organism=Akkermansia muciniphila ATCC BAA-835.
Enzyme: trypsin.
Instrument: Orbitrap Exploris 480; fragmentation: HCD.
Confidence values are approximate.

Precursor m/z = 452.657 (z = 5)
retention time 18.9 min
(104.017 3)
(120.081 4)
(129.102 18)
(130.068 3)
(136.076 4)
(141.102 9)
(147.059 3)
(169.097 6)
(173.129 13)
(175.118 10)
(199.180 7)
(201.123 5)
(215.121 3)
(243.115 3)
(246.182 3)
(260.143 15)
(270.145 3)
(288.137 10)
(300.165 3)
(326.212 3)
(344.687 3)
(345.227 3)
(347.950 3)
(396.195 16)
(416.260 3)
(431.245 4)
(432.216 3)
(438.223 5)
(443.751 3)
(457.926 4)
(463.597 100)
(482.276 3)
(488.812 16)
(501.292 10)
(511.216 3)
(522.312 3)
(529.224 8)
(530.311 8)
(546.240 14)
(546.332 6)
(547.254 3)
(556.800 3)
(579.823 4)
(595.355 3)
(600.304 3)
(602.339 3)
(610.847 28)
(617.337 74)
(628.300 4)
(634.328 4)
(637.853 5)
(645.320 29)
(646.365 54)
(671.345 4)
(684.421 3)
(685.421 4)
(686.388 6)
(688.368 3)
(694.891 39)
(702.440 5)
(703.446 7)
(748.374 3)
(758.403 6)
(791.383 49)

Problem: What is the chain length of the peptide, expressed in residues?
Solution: 20 amino acid residues.

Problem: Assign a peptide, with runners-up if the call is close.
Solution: KESSNVILPAEDGKLRPHLR (prob. 99%)

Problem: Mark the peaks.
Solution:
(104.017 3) n/a
(120.081 4) n/a
(129.102 18) n/a
(130.068 3) n/a
(136.076 4) n/a
(141.102 9) internal-PA-28
(147.059 3) n/a
(169.097 6) internal-PA
(173.129 13) n/a
(175.118 10) y1
(199.180 7) n/a
(201.123 5) n/a
(215.121 3) n/a
(243.115 3) n/a
(246.182 3) n/a
(260.143 15) n/a
(270.145 3) n/a
(288.137 10) n/a
(300.165 3) n/a
(326.212 3) y8^3+
(344.687 3) n/a
(345.227 3) n/a
(347.950 3) n/a
(396.195 16) n/a
(416.260 3) n/a
(431.245 4) y11^3+
(432.216 3) n/a
(438.223 5) n/a
(443.751 3) n/a
(457.926 4) n/a
(463.597 100) y12^3+
(482.276 3) n/a
(488.812 16) y8^2+
(501.292 10) y13^3+
(511.216 3) n/a
(522.312 3) y4
(529.224 8) b5-17
(530.311 8) n/a
(546.240 14) n/a
(546.332 6) y9^2+
(547.254 3) n/a
(556.800 3) n/a
(579.823 4) n/a
(595.355 3) n/a
(600.304 3) n/a
(602.339 3) y10-17^2+
(610.847 28) y10^2+
(617.337 74) n/a
(628.300 4) b6-17
(634.328 4) n/a
(637.853 5) y11-17^2+
(645.320 29) b6
(646.365 54) y11^2+
(671.345 4) n/a
(684.421 3) n/a
(685.421 4) n/a
(686.388 6) n/a
(688.368 3) n/a
(694.891 39) y12^2+
(702.440 5) n/a
(703.446 7) n/a
(748.374 3) n/a
(758.403 6) b7
(791.383 49) n/a

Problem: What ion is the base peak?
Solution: m/z 463.597 is assigned as y12^3+, that is, the last 12 residues (PAEDGKLRPHLR), charge 3+.